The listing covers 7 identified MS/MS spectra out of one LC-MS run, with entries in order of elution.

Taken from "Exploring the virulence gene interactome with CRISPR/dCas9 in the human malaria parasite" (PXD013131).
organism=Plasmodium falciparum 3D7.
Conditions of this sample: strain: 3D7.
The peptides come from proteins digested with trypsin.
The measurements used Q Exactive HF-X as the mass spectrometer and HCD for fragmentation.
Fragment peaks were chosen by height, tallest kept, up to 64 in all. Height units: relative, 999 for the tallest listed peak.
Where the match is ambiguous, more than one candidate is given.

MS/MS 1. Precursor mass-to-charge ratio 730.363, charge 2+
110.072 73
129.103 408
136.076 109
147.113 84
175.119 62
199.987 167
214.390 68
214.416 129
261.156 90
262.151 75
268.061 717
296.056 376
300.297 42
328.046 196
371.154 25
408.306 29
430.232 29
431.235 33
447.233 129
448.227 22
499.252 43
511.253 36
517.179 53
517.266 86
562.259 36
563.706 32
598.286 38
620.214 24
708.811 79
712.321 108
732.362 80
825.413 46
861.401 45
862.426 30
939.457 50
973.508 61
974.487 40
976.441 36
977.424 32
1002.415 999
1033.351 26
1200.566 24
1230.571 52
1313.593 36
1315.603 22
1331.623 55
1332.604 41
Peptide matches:
1) KTYQNINSSYNK (0.90)
Neutral mass: 1458.711 Da
Order not shown by the fragments: Y3-Q4, S9-Y10
Peak assignments:
129.103 → y1-H2O
136.076 → Y immonium
147.113 → y1
261.156 → y2
511.253 → y4
598.286 → y5
712.321 → y6
825.413 → y7
862.426 → b7
939.457 → y8
1230.571 → y10
1313.593 → b11
1331.623 → y11

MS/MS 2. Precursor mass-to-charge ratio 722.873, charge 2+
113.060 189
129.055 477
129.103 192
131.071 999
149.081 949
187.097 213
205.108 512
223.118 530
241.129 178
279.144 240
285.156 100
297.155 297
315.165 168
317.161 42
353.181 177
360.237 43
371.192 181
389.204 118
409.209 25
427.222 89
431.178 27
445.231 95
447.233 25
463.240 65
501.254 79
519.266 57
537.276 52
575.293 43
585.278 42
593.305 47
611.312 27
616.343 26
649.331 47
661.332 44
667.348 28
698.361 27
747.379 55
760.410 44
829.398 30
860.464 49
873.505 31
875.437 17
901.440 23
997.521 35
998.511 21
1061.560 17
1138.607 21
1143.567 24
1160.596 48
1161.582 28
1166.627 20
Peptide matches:
1) NGIYHLMINNQK (0.90)
Neutral mass: 1443.731 Da
Order not shown by the fragments: N1-I3, I8-K12
Peak assignments:
129.103 → y1-H2O
285.156 → b3
463.240 → b8-NH3++
585.278 → b5
616.343 → y5
698.361 → b6
747.379 → y6
829.398 → b7
860.464 → y7
997.521 → y8
1143.567 → y9-NH3
1160.596 → y9

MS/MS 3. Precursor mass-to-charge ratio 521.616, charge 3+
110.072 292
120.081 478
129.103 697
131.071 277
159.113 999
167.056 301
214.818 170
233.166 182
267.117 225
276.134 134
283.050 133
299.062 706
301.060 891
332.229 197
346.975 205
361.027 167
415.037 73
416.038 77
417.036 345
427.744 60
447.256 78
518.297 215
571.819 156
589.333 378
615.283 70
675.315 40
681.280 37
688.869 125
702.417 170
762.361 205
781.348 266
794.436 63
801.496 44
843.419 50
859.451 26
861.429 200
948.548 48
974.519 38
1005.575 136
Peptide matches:
1) SVFSHGFVLAADGKK (0.99)
Neutral mass: 1561.826 Da
Order not shown by the fragments: S1-V2, F3-S4, G13-K15
Peak assignments:
110.072 → H immonium
120.081 → F immonium
129.103 → y1-H2O
159.113 → a2
332.229 → y3
447.256 → y4
518.297 → y5
571.819 → y11++
589.333 → y6
615.283 → b6
688.869 → y13++
702.417 → y7
762.361 → b7
801.496 → y8
843.419 → b8-H2O
861.429 → b8
948.548 → y9
974.519 → b9
1005.575 → y10

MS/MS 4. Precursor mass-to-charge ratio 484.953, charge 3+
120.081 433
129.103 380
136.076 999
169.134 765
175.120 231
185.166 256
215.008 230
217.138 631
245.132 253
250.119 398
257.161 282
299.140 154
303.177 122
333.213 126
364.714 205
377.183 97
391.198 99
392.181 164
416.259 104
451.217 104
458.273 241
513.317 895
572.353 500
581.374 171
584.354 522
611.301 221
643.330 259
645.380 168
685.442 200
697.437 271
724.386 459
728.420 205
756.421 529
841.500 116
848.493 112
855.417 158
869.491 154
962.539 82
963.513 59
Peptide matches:
1) GFRPQGLIAPIQR (0.99)
Neutral mass: 1451.837 Da
Order not shown by the fragments: G1-G6
Peak assignments:
120.081 → F immonium
175.120 → y1
257.161 → y4++
303.177 → y2
416.259 → y3
513.317 → y4
584.354 → y5
643.330 → b6
697.437 → y6
728.420 → a7
756.421 → b7
869.491 → b8

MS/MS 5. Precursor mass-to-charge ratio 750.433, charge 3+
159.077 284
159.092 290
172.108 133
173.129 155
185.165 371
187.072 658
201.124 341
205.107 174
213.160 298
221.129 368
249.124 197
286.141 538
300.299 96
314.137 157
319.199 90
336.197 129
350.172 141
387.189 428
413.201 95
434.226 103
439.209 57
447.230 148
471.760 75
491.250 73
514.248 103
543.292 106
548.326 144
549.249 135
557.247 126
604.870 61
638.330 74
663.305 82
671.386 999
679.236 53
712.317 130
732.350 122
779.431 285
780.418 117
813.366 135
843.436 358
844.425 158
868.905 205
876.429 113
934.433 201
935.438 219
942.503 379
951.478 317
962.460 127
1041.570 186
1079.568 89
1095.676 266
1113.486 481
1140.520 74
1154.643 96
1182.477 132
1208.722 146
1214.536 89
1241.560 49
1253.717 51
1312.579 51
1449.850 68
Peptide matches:
1) ISKEQITPVVLVVGDPGRVDK (0.90)
Neutral mass: 2248.277 Da
Order not shown by the fragments: I1-S2, K3-T7, P8-V9, G14-D15, P16-K21
Peak assignments:
173.129 → a2
201.124 → b2
336.197 → y6++
471.760 → y9++
548.326 → b10++
604.870 → b11++
671.386 → y6
843.436 → y8
942.503 → y9
1041.570 → y10
1154.643 → y11
1208.722 → b11
1253.717 → y12
1449.850 → y14

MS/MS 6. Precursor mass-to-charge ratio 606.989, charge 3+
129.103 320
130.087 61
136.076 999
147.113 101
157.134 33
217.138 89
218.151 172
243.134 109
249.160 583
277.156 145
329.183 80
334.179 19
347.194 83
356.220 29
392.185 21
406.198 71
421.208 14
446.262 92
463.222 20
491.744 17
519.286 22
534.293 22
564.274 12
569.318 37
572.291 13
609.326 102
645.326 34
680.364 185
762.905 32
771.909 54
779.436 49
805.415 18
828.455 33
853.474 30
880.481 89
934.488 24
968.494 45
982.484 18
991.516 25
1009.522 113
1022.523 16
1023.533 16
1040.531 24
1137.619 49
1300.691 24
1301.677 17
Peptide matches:
1) YLELYKETVAYVEAK (0.99)
Neutral mass: 1817.945 Da
Order not shown by the fragments: none
Peak assignments:
129.103 → y1-H2O
130.087 → y1-NH3
136.076 → Y immonium
147.113 → y1
218.151 → y2
243.134 → internal-LE
249.160 → a2
277.156 → b2
329.183 → y3-H2O
334.179 → internal-VAY
347.194 → y3
356.220 → internal-LEL
392.185 → internal-YVE
406.198 → b3
421.208 → internal-YKE
446.262 → y4
463.222 → internal-AYVE
519.286 → b4
534.293 → internal-ELYK
569.318 → y10++
609.326 → y5
680.364 → y6
762.905 → y13-H2O++
771.909 → y13++
779.436 → y7
828.455 → y14++
880.481 → y8
991.516 → y9-H2O
1009.522 → y9
1022.523 → b8-H2O
1023.533 → b8-H2O iso1
1040.531 → b8
1137.619 → y10
1300.691 → y11

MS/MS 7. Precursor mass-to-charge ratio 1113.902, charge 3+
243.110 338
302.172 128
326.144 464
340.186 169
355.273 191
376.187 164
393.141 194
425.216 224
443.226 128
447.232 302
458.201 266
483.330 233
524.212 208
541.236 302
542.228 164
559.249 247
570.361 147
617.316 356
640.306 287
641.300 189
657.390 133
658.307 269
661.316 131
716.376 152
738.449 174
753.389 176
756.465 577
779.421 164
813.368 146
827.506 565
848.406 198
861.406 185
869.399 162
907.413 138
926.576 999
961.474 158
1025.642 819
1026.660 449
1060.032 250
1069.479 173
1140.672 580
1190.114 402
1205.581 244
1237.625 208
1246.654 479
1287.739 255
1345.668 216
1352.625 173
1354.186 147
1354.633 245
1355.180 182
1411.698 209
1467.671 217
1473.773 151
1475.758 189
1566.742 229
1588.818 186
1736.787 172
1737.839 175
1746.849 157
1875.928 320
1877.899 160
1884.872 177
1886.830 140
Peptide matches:
1) KIIGASSVAVVDFGEDSAEKDFLLSQNQTVTA (0.99)
Neutral mass: 3338.684 Da
Order not shown by the fragments: K1-I3, G4-A5, G14-E15, S17-E19, K20-D21, F22-L23, S25-Q26, N27-A32
Peak assignments:
243.110 → internal-QN
302.172 → internal-TVT
355.273 → b3
376.187 → internal-DFL
443.226 → internal-LSQN
458.201 → internal-SQNQ
483.330 → b5
570.361 → b6
657.390 → b7
738.449 → b8-H2O
756.465 → b8
827.506 → b9
848.406 → y8
926.576 → b10
1025.642 → b11
1060.032 → b21++
1140.672 → b12
1190.114 → b23++
1237.625 → b24-H2O++
1246.654 → b24++
1287.739 → b13
1345.668 → b26-NH3++
1354.186 → b26++
1473.773 → b15
1588.818 → b16
1875.928 → b19